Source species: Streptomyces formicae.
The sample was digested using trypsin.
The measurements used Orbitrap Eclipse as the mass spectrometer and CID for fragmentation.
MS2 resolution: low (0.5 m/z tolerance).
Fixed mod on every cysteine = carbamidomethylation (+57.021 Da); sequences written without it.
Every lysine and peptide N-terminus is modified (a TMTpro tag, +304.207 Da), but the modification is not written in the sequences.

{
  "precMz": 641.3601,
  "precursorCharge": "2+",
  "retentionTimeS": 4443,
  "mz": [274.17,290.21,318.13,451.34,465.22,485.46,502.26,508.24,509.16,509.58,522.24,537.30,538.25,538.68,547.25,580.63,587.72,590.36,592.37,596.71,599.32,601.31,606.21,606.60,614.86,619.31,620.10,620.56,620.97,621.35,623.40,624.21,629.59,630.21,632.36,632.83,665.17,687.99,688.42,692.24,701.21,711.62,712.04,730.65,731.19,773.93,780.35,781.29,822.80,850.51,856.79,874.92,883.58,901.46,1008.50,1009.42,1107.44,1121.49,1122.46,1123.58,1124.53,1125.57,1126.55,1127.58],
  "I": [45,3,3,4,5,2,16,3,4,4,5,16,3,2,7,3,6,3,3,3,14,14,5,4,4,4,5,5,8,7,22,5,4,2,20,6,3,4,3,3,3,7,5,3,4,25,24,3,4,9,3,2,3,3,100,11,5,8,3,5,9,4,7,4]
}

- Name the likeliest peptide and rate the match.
  GFGVDLDVR (95%)

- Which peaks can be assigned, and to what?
  1008.50 is b7, 274.17 is y2, 780.35 is b5, 632.36 is precursor-18^2, 502.26 is y4, 599.32 is y5-18, 1009.42 is b7 13C, 781.29 is b5 13C

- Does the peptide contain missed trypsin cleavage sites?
  No missed cleavages.

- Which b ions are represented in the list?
  b5 and b7.